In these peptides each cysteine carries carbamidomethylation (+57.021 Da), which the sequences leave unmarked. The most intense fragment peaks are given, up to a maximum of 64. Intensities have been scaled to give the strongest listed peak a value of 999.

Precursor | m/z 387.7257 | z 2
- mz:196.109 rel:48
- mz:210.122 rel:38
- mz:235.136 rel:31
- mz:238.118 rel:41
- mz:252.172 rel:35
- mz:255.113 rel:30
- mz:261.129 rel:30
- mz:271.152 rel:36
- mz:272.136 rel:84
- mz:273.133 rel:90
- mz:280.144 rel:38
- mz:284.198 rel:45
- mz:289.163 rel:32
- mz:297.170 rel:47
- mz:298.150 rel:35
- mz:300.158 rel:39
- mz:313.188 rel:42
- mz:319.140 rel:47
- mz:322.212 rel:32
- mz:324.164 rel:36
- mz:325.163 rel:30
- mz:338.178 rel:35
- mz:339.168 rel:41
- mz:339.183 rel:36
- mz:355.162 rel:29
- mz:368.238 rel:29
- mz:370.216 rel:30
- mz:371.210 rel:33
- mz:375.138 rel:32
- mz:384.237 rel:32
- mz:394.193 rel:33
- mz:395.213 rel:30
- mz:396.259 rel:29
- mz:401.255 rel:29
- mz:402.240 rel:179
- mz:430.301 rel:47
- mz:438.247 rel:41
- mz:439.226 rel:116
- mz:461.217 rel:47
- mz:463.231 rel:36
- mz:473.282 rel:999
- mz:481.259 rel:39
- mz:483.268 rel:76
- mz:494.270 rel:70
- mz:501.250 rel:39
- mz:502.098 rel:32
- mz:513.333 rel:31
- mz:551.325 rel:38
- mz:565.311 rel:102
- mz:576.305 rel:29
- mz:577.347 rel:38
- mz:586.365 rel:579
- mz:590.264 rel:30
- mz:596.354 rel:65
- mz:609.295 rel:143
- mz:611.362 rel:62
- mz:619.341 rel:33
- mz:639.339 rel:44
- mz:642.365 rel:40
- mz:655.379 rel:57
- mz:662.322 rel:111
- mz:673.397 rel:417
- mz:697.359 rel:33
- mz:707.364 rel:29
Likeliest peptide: TSIALNR
Confidence: near certain, 99%
Mods: none | Calculated monoisotopic mass: 773.4396 Da | Precursor mass error: -3.5 ppm | Intensity explained: 48% | Bond coverage: 5 of 6 | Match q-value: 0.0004 | Organism: Brucella abortus | Stretches of unproven order: N6-R7
Peak identities:
mz,ion
473.282,y4
586.365,y5
673.397,y6
402.240,y3
272.136,y2-NH3
271.152,y2-H2O
384.237,y3-H2O
289.163,y2

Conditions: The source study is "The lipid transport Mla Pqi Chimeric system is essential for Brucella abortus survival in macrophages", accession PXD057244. Species: Brucella abortus. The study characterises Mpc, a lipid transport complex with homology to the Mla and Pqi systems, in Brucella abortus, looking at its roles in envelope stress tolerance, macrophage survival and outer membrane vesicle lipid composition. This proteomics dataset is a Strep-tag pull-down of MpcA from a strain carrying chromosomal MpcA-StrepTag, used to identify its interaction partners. Sample conditions: material: cell lysate; extract: Strep-tag affinity pull-down of MpcA (MagStrep XT beads). Protease used: trypsin. The mass spectrometer used for acquisition was timsTOF Pro.